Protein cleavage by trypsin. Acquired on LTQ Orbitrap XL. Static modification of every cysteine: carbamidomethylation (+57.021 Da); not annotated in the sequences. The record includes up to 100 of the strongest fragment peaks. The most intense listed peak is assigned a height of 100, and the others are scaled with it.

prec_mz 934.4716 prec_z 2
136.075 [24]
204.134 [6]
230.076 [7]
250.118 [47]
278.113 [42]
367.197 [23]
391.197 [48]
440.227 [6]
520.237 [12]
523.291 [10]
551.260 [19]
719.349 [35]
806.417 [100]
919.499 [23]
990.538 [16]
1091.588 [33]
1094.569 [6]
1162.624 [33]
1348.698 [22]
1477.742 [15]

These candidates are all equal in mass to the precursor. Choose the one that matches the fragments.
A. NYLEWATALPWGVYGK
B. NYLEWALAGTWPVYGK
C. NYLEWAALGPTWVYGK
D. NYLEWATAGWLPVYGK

Choose A, NYLEWATALPWGVYGK. b and y ions matched in the spectrum: 13 for A, 9 for B, 9 for C and 11 for D.

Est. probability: 0.99
Assignments:
  806.417 y7
  391.197 b3
  250.118 a2
  278.113 b2
  1091.588 y10
  1162.624 y11
  136.075 Imm-Y
  919.499 y8
  367.197 y3
  1348.698 y12
  990.538 y9
  1477.742 y13
  520.237 b4
  523.291 y5
  440.227 PWGV internal
  204.134 y2